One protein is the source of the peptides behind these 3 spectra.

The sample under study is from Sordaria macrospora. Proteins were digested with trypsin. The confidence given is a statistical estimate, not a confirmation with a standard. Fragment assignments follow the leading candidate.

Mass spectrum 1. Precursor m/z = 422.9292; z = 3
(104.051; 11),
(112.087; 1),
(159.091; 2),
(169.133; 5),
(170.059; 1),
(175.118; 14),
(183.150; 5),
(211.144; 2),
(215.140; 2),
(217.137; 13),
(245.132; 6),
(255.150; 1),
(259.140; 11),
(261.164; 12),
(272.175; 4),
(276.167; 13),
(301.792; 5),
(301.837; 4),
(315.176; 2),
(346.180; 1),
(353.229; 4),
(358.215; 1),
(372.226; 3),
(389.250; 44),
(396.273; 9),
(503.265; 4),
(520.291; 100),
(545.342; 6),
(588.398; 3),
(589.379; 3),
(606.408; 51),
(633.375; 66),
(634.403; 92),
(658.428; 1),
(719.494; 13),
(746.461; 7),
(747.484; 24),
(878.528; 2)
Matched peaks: 175.118 y(1) +R, 276.167 y(2) +T, 389.250 y(3) +I, 520.291 y(4) +M, 633.375 y(5) +I, 746.461 y(6) +I, 353.229 b(3) +RPV, 261.164 b(5)(2+) +AP, 634.403 b(6) +I, 747.484 b(7) +I, 878.528 b(8) +M, 259.140 y(2)-17, 372.226 y(3)-17, 503.265 y(4)-17, 606.408 a(6), 719.494 a(7), 183.150 int PI-28, 211.144 int PI, 215.140 int IT, 217.137 int IM-28, 245.132 int IM, 346.180 int MIT, 358.215 int IIM, 104.051 imm. M, 112.087 imm. R-17
Peptide: RPVAPIIMITR
Match confidence: 99%

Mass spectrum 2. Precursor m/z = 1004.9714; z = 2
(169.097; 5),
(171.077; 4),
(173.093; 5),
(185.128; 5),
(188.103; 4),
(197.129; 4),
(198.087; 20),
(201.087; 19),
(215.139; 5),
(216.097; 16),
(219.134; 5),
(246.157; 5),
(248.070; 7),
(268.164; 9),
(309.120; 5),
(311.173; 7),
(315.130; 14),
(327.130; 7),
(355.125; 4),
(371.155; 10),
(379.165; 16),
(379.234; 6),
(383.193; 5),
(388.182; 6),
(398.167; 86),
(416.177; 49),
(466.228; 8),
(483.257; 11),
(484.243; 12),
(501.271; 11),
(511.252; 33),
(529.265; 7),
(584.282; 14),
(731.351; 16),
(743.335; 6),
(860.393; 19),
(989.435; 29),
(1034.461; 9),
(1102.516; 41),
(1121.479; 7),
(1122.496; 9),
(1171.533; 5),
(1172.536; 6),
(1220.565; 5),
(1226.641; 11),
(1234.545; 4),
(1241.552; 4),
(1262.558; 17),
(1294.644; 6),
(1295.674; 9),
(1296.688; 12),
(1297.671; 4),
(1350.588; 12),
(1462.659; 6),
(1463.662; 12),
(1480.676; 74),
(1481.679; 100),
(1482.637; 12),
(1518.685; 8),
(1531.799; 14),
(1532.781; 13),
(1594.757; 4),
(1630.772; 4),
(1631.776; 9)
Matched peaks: 219.134 y(2) +SL, 379.165 y(3) +C[Carbamidomethyl], 1034.461 y(8), 1220.565 y(10) +VS, 1480.676 y(12) +PY, 201.087 b(2) +AE, 315.130 b(3) +N, 416.177 b(4) +T, 529.265 b(5) +I, 1630.772 b(14), 1462.659 y(12)-18, 398.167 b(4)-18, 511.252 b(5)-18, 173.093 a(2), 388.182 a(4), 584.282 int PYVSH, 731.351 int PYVSHF, 1481.679 y(12) iso1
Peptide: AENTIPYVSHFEELC[Carbamidomethyl]SL
Match confidence: 99%

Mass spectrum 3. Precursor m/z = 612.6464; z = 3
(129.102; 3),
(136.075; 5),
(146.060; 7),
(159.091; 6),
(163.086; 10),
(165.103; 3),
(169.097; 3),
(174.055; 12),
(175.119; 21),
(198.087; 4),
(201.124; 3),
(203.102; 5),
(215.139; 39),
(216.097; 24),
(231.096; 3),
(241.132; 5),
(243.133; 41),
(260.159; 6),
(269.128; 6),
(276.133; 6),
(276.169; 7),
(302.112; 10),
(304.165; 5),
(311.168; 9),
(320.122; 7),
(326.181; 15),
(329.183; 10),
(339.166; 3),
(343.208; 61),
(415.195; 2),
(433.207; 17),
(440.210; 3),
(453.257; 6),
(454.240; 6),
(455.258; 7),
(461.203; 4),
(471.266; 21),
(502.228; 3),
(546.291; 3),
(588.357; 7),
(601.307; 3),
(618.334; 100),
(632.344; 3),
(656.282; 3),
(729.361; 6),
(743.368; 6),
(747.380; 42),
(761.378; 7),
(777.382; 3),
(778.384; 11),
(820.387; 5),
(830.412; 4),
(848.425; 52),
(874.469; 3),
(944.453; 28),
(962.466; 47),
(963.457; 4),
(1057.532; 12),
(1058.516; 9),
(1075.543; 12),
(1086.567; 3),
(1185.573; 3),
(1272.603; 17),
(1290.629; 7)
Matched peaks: 175.119 y(1) +R, 343.208 y(3) +PA, 471.266 y(4) +Q, 618.334 y(5) +F, 747.380 y(6) +E, 848.425 y(7) +T, 962.466 y(8) +N, 1075.543 y(9) +L, 1290.629 y(11) +SQ, 243.133 b(2) +IE, 433.207 b(3) +W[Trp->Kynurenin], 546.291 b(4) +L, 761.378 b(6) +SQ, 874.469 b(7) +L, 326.181 y(3)-17, 453.257 y(4)-18, 454.240 y(4)-17, 601.307 y(5)-17, 729.361 y(6)-18, 830.412 y(7)-18, 944.453 y(8)-18, 1057.532 y(9)-18, 1058.516 y(9)-17, 415.195 b(3)-18, 743.368 b(6)-18, 215.139 a(2), 169.097 int PA, 198.087 int SQ-18, 201.124 int LS, 203.102 int TE-28, 216.097 int SQ, 231.096 int TE, 276.133 int FQ, 276.169 int W[Trp->Kynurenin]L-28, 302.112 int EW[Trp->Kynurenin]-18, 304.165 int W[Trp->Kynurenin]L, 311.168 int LSQ-18, 320.122 int EW[Trp->Kynurenin], 329.183 int LSQ, 502.228 int EFQP, 159.091 imm. W
Peptide: IEW[Trp->Kynurenin]LSQLNTEFQPAR
Match confidence: 90%

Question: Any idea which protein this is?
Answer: Pyruvate kinase (SMACR_04927, A0A8S8ZME6).

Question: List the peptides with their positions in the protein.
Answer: IEWLSQLNTEFQPAR (15-29), AENTIPYVSHFEELCSL (368-384), RPVAPIIMITR (428-438).

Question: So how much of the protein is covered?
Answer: covered=43; length=527 residues; coverage=8%